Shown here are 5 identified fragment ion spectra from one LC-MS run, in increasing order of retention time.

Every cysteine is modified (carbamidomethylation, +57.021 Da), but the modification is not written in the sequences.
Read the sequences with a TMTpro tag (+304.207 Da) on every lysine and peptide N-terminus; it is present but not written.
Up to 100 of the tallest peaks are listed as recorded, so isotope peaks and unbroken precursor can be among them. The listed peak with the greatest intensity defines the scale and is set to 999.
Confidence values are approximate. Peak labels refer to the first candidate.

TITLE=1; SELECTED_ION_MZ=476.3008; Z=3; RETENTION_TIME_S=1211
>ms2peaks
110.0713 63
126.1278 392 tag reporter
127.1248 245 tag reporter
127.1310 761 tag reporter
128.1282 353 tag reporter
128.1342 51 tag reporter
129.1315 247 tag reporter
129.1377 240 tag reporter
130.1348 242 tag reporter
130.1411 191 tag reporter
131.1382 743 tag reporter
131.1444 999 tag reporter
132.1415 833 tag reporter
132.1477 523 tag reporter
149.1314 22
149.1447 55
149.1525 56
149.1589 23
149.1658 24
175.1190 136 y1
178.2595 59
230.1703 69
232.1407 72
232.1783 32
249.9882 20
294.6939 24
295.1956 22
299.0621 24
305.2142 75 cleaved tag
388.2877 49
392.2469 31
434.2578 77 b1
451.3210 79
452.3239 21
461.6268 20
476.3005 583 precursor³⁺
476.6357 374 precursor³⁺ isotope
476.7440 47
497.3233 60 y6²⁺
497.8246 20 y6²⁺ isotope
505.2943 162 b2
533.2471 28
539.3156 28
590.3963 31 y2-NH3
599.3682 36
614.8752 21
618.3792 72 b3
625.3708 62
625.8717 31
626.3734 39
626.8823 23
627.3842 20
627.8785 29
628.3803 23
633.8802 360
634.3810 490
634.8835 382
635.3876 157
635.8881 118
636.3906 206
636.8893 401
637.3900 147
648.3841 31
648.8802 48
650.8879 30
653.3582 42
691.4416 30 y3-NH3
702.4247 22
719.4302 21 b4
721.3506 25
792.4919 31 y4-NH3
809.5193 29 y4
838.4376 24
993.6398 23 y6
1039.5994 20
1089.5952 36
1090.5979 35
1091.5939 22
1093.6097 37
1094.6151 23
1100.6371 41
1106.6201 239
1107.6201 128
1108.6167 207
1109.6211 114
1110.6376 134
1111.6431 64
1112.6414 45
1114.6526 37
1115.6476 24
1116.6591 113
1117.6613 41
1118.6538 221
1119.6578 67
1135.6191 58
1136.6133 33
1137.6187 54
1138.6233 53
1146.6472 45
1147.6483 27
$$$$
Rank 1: EAITTKR
Probability correct: 90%
Bonds covered: 5 of 6; Species: Mus musculus

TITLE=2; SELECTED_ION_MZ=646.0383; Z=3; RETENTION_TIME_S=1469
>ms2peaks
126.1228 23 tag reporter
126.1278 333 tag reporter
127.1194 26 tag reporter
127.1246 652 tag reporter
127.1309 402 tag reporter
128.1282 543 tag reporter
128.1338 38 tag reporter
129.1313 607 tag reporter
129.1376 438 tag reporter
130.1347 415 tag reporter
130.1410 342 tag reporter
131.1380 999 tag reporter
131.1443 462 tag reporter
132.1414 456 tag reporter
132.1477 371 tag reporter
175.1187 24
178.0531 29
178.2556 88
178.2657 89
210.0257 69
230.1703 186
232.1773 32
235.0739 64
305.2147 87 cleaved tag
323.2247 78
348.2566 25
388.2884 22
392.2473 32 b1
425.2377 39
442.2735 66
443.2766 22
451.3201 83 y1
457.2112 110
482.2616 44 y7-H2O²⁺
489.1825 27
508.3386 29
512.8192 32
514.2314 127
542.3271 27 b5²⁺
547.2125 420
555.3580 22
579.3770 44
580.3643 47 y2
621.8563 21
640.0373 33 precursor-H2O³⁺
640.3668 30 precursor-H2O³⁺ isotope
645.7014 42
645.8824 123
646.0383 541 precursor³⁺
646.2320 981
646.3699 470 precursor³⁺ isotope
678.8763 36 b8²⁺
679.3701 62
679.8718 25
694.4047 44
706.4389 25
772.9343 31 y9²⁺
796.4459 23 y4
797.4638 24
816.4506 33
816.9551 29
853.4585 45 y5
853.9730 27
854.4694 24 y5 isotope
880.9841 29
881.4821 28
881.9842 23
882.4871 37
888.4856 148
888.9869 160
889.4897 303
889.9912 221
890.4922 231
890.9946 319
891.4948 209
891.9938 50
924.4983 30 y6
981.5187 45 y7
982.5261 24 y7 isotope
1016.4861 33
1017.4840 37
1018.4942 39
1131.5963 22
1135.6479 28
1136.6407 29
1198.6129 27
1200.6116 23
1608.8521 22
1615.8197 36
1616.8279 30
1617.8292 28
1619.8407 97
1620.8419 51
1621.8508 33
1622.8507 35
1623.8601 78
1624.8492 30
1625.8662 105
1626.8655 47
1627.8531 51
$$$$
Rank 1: SMKGAGTDEK
Probability correct: 90%
Bonds covered: 7 of 9; Species: Mus musculus

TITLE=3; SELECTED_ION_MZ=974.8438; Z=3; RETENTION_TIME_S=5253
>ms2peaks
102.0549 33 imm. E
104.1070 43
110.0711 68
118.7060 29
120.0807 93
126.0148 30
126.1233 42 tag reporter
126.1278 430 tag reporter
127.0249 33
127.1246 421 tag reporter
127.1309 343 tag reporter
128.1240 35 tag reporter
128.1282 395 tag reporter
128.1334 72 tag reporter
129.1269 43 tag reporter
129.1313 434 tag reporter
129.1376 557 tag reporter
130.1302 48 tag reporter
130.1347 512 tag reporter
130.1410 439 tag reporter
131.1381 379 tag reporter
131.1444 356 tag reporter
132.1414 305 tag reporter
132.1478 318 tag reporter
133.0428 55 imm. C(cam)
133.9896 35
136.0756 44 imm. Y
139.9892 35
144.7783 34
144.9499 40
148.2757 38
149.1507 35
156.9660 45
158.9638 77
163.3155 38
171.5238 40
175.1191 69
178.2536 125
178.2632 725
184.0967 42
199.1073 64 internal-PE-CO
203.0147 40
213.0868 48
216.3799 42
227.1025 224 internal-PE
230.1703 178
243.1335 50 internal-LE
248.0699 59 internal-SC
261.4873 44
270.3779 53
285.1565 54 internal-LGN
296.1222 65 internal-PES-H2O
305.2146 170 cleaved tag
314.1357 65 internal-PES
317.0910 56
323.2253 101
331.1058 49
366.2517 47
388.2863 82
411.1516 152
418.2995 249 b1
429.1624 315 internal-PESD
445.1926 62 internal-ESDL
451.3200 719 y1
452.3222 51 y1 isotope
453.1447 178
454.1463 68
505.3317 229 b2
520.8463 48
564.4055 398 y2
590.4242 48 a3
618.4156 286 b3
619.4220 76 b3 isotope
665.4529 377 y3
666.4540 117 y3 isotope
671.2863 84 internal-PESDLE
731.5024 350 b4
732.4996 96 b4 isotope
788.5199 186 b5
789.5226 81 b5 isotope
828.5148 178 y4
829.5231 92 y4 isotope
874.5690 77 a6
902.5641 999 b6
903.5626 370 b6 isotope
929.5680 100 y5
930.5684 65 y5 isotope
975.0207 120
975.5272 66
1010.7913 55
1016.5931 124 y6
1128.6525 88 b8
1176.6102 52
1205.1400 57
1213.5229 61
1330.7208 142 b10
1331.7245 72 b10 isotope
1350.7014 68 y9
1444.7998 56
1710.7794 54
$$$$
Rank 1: ISILGNPESDLESSCSTYTLK
Probability correct: 99%
Bonds covered: 15 of 20; Species: Mus musculus

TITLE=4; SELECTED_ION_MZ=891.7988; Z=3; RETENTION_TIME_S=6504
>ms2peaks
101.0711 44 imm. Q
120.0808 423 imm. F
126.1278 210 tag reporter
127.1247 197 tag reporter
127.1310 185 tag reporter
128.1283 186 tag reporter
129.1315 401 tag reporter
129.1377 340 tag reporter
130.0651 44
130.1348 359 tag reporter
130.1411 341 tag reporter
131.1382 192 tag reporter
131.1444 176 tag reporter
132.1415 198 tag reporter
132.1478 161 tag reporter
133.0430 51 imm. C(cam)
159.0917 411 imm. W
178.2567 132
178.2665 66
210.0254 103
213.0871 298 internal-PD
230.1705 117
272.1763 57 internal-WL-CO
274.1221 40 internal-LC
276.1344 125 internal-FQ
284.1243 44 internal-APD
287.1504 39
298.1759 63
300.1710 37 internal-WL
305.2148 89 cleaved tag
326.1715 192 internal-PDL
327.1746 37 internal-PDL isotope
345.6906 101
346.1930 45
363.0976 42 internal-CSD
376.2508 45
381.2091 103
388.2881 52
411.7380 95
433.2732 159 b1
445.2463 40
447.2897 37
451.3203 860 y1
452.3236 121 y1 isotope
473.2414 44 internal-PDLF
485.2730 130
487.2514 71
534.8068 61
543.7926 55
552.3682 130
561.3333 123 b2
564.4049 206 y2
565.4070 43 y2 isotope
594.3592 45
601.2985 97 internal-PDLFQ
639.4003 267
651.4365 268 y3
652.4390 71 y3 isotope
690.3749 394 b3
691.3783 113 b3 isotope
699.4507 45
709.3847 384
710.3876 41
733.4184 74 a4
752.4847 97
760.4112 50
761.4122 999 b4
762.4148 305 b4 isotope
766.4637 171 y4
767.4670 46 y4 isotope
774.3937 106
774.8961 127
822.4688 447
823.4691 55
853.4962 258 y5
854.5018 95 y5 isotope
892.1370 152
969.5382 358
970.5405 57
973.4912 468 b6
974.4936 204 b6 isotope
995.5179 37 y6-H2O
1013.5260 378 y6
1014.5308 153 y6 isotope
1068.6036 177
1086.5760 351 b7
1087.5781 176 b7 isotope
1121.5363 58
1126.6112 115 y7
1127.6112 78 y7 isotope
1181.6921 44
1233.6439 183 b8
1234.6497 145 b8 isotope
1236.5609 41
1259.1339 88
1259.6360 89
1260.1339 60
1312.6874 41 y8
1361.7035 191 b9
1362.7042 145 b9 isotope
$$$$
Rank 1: QQEAPDLFQWLCSDSLK
Probability correct: 99%
Bonds covered: 15 of 16; Species: Mus musculus

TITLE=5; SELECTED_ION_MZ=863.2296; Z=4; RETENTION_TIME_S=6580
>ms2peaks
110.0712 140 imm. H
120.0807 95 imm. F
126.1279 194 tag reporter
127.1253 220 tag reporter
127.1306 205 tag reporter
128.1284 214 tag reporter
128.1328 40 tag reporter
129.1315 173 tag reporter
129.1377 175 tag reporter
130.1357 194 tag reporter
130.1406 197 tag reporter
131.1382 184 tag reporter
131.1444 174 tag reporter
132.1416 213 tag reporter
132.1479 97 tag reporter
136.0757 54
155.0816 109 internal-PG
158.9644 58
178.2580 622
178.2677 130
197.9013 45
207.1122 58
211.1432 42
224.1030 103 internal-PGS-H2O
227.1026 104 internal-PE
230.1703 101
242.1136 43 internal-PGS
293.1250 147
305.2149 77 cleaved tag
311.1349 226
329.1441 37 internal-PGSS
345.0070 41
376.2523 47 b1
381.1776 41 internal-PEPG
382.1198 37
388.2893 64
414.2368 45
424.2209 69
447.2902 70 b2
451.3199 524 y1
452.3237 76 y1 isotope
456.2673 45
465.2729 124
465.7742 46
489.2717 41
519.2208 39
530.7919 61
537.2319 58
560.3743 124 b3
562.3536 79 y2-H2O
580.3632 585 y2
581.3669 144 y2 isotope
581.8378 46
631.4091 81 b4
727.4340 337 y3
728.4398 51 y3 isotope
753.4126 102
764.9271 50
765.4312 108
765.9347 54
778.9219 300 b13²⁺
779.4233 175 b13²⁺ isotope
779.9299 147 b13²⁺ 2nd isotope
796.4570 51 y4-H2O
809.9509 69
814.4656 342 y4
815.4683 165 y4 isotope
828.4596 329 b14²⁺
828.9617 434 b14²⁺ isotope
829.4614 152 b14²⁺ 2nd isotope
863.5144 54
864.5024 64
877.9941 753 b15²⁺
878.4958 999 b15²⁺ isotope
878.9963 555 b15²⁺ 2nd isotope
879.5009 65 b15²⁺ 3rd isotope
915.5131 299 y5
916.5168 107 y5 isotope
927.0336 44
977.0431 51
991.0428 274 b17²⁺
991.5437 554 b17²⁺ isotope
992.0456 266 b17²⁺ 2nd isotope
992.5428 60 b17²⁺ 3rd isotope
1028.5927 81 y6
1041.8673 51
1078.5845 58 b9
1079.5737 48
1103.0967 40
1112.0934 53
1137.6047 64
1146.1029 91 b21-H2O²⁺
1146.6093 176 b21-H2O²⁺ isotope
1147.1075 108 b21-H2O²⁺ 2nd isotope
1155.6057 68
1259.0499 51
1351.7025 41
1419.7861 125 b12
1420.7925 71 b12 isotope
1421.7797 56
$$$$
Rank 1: AALAGGTTMIIDHVVPEPGSSLLTSFEK
Probability correct: 99%
Bonds covered: 16 of 27; Species: Mus musculus

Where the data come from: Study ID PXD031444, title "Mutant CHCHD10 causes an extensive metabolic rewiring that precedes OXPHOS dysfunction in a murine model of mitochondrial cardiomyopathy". The sample under study is from Mus musculus. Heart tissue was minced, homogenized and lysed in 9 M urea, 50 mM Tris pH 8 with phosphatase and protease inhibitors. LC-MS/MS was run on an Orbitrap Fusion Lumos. Sample details: material: heart. Protease used: trypsin. MS/MS on Orbitrap Fusion Lumos, fragmentation by HCD.